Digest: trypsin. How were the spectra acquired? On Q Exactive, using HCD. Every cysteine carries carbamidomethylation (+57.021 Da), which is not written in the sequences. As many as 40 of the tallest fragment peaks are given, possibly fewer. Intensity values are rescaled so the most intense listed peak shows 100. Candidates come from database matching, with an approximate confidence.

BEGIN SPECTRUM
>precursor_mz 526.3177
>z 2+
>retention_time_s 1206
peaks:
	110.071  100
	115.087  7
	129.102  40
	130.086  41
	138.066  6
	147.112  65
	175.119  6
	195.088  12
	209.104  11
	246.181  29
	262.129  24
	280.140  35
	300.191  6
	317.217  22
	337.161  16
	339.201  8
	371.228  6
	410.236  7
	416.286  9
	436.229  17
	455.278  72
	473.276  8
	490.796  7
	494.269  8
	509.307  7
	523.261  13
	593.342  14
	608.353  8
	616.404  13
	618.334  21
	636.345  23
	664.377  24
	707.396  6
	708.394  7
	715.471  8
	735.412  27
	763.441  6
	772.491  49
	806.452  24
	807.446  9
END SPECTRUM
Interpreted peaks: 147.112 y1+ | 246.181 y2+ | 317.217 y3+ | 416.286 y4+ | 616.404 y6+ | 715.471 y7+ | 772.491 y8+ | 455.278 y9++ | 490.796 y10++ | 280.140 b3+ | 337.161 b4+ | 436.229 b5+ | 523.261 b6+ | 636.345 b7+ | 735.412 b8+ | 806.452 b9+ | 129.102 y1-H2O+ | 130.086 y1-NH3+ | 300.191 y3-NH3+ | 262.129 b3-H2O+ | 618.334 b7-H2O+ | 115.087 a2+ | 608.353 a7+ | 195.088 HG internal | 209.104 AH internal | 371.228 SIVA internal | 110.071 immonium H
Call: AAHGVSIVAVK
ID confidence: confident, 99%
Modifications: none
Calculated monoisotopic mass: 1050.6186 Da
Error: +2.2 ppm
Share of listed intensity explained: 86%
Backbone bonds with an ion: 10 of 10
Specificity: one end was not made by the enzyme
Residues the ladder does not order: none